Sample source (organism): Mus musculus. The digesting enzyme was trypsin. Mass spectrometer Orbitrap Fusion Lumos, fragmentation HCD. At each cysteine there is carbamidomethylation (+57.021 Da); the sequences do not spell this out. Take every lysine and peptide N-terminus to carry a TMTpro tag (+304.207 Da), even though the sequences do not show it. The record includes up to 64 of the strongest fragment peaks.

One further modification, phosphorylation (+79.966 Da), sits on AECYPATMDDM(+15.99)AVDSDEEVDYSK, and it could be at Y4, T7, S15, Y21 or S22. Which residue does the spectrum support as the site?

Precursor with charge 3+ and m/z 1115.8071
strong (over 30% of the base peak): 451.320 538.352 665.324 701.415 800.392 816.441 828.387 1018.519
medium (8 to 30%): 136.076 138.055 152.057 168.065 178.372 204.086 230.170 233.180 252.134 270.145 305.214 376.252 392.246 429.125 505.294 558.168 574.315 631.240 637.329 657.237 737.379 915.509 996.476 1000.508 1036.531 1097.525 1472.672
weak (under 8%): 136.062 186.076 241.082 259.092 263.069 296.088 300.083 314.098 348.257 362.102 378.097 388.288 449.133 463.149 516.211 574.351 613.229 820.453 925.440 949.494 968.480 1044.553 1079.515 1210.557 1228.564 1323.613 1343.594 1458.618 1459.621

With the modification at S15, the peptide reads AECYPATMDDM(+15.99)AVDS(+79.97)DEEVDYSK. For y3 at 701.415, y4 at 816.441 and y5 at 915.509, S15 gives a match and placement on Y21 gives none. y2 at 538.352, y3 at 701.415 and y4 at 816.441 can be explained by S15 but not by S22. Compatible with b7 at 1097.525, b8 at 1228.564 and b9 at 1343.594: S15. Not compatible: T7.

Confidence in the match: 99%
Peak labels: 451.320 = y1, 538.352 = y2, 701.415 = y3, 816.441 = y4, 915.509 = y5, 1044.553 = y6, 376.252 = b1, 505.294 = b2, 665.324 = b3, 828.387 = b4, 925.440 = b5, 996.476 = b6, 1097.525 = b7, 1228.564 = b8, 1343.594 = b9, 1458.618 = b10, 1472.672 = y10-98, 1079.515 = b7-18, 1210.557 = b8-18, 348.257 = a1, 637.329 = a3, 800.392 = a4, 968.480 = a6, 241.082 = EE-18 internal, 252.134 = PAT-18 internal, 259.092 = EE internal, 263.069 = DM(+15.99) internal, 270.145 = PAT internal, 362.102 = MDD internal, 378.097 = DDM(+15.99) internal, 449.133 = DDM(+15.99)A internal, 463.149 = TMDD internal, 516.211 = PATMD internal, 631.240 = PATMDD internal, 136.076 = immonium Y, 305.214 = intact tag, 1459.621 = b10+i